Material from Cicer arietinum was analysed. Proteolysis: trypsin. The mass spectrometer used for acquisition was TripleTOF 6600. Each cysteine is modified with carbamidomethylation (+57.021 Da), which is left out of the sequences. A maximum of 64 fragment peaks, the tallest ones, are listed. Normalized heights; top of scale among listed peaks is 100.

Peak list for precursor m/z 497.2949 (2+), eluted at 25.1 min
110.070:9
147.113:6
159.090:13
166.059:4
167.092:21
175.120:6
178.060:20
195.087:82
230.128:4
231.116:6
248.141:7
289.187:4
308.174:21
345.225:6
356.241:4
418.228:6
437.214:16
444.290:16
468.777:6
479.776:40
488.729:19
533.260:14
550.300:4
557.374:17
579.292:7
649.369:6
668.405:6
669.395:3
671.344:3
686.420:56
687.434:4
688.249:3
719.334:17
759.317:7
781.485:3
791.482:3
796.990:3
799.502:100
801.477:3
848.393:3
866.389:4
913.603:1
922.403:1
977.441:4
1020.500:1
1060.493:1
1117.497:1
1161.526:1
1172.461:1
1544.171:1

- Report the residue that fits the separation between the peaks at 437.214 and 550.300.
  Observed difference: 113.086. Matching residue: leucine or isoleucine (L/I). Residue mass: 113.084.

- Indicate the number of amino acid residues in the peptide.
  Peptide length = 9 residues.

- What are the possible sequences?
  GHLELVGLR (secure, 99%)

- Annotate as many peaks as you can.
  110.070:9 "H immonium"
147.113:6 "?"
159.090:13 "?"
166.059:4 "?"
167.092:21 "a2"
175.120:6 "y1"
178.060:20 "?"
195.087:82 "b2"
230.128:4 "?"
231.116:6 "?"
248.141:7 "?"
289.187:4 "?"
308.174:21 "b3"
345.225:6 "y3"
356.241:4 "?"
418.228:6 "?"
437.214:16 "b4"
444.290:16 "y4"
468.777:6 "y8^2+"
479.776:40 "?"
488.729:19 "?"
533.260:14 "?"
550.300:4 "b5"
557.374:17 "y5"
579.292:7 "?"
649.369:6 "b6"
668.405:6 "y6-H2O"
669.395:3 "y6-NH3"
671.344:3 "?"
686.420:56 "y6"
687.434:4 "?"
688.249:3 "?"
719.334:17 "?"
759.317:7 "?"
781.485:3 "y7-H2O"
791.482:3 "?"
796.990:3 "?"
799.502:100 "y7"
801.477:3 "b8-H2O"
848.393:3 "?"
866.389:4 "?"
913.603:1 "?"
922.403:1 "?"
977.441:4 "?"
1020.500:1 "?"
1060.493:1 "?"
1117.497:1 "?"
1161.526:1 "?"
1172.461:1 "?"
1544.171:1 "?"

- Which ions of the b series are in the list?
  b2, b3, b4, b5 and b6.